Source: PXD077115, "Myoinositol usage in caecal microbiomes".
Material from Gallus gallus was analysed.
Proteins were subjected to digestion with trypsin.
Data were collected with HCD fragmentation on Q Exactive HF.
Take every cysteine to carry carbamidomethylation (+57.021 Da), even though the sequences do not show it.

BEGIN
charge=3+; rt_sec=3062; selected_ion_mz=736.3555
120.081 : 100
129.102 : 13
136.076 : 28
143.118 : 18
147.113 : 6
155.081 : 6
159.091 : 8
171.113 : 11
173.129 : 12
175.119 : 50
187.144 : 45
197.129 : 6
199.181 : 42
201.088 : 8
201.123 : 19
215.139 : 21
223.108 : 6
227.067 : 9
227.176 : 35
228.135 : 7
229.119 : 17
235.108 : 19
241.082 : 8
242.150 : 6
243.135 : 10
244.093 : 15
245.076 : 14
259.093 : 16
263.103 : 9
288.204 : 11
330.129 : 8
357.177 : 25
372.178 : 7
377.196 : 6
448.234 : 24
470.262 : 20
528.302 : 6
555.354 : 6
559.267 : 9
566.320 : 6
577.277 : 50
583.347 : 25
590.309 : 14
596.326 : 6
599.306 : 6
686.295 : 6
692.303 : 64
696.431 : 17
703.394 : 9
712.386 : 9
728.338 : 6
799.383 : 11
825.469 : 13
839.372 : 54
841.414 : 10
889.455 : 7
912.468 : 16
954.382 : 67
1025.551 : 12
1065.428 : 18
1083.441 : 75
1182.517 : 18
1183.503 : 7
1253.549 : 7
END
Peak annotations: 175.119 = y1, 288.204 = y2, 448.234 = y3, 577.277 = y4, 692.303 = y5, 839.372 = y6, 1083.441 = y8, 1182.517 = y9, 1253.549 = y10, 227.176 = b2, 583.347 = b5, 696.431 = b6, 825.469 = b7, 1025.551 = b9, 559.267 = y4-H2O, 1065.428 = y8-H2O, 566.320 = b5-NH3, 199.181 = a2, 555.354 = a5, 143.118 = AV-CO internal, 171.113 = AV internal, 201.088 = EA internal, 201.123 = LD-CO internal, 215.139 = IE-CO internal, 227.067 = ED-H2O internal, 229.119 = LD internal, 235.108 = DF-CO internal, 241.082 = EE-H2O internal, 242.150 = QI internal, 243.135 = IE internal, 244.093 = DQ internal, 245.076 = ED internal, 259.093 = EE internal, 263.103 = DF internal, 330.129 = EEA internal, 357.177 = LDQ internal, 372.178 = IEE internal, 470.262 = LLDQ internal, 120.081 = immonium F
Candidate: ILLDQIEEAVEDFDECIR (near certain)
Molecular formula: C95H151N23O35S
Precursor error: -0.8 ppm
Explained intensity: 74%
Cleavages seen: 13 of 17
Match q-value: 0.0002
Organism: Gallus gallus
Measured neutral mass: 2206.045 Da